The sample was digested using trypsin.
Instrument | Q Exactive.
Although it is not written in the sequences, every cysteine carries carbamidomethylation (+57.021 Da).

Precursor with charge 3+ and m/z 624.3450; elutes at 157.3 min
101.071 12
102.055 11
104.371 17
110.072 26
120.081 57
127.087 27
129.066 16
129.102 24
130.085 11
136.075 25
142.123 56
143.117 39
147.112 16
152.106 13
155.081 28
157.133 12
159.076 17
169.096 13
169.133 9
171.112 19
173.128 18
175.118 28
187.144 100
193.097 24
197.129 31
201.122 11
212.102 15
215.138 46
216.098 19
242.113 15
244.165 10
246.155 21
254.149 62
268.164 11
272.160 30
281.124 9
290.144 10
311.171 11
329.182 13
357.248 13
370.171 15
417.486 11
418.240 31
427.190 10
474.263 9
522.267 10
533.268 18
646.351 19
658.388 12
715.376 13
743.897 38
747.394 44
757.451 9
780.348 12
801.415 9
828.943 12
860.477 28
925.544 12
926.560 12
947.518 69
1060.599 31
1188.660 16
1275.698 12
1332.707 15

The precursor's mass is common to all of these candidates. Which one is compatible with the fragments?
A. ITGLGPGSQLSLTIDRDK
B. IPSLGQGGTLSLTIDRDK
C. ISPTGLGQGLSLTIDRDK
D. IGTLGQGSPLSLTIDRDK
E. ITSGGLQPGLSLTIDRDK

Candidate A, ITGLGPGSQLSLTIDRDK. The b and y ion matches total 17 for A, 10 for B, 10 for C, 13 for D and 11 for E.

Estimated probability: 0.99
Fragment annotation: 147.112 -> y1, 418.240 -> y3, 533.268 -> y4, 646.351 -> y5, 747.394 -> y6, 860.477 -> y7, 947.518 -> y8, 474.263 -> y8(2+), 1060.599 -> y9, 1188.660 -> y10, 1275.698 -> y11, 1332.707 -> y12, 715.376 -> y13(2+), 743.897 -> y14(2+), 828.943 -> y16(2+), 215.138 -> b2, 272.160 -> b3, 129.102 -> y1-H2O, 130.085 -> y1-NH3, 197.129 -> b2-H2O, 254.149 -> b3-H2O, 187.144 -> a2, 244.165 -> a3, 127.087 -> int. GP-CO, 143.117 -> int. GL-CO, 155.081 -> int. GP, 159.076 -> int. TG, 171.112 -> int. GL, 173.128 -> int. LS-CO, 201.122 -> int. LS, 212.102 -> int. GPG, 216.098 -> int. SQ, 242.113 -> int. PGS, 268.164 -> int. LGP, 311.171 -> int. SQL-H2O, 329.182 -> int. SQL, 370.171 -> int. PGSQ, 101.071 -> Q immonium